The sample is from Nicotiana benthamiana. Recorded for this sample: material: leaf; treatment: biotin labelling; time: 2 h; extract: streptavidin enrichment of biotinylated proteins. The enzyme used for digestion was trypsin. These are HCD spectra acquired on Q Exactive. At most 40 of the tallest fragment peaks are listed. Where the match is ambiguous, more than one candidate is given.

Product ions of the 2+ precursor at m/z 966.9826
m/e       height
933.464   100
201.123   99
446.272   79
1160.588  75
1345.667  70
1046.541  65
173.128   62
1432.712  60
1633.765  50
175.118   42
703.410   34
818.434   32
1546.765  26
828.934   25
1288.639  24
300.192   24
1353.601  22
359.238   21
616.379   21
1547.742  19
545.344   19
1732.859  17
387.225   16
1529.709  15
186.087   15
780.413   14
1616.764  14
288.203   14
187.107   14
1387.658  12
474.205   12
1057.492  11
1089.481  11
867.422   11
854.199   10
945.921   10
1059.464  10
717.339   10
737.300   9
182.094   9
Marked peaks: 175.118 = y1 +R, 288.203 = y2 +L, 359.238 = y3 +A, 446.272 = y4 +S, 545.344 = y5 +V, 616.379 = y6 +A, 703.410 = y7 +S, 818.434 = y8 +D, 933.464 = y9 +D, 1046.541 = y10 +L, 1160.588 = y11 +N, 1288.639 = y12 +Q, 1345.667 = y13 +G, 1432.712 = y14 +S, 1546.765 = y15 +N, 1633.765 = y16 +S, 1732.859 = y17 +V, 201.123 = b2 +TV, 300.192 = b3 +V, 387.225 = b4 +S, 1529.709 = y15-NH3, 1616.764 = y16-NH3, 173.128 = a2, 186.087 = internal-GQ, 187.107 = internal-VS
Putative peptide: TVVSNSGQNLDDSAVSALR [firm]
Formula: C78H133N25O32 | Monoisotopic mass: 1931.9548 Da | Error: -2.2 ppm | Explained intensity: 84% | Protein: Protein YLS9 (LOC104233741, A0A1U7XGA6) | Protein positions: 168-186 | Neutral mass: 1931.951 Da | Order not fixed by the main ion series: T1-V2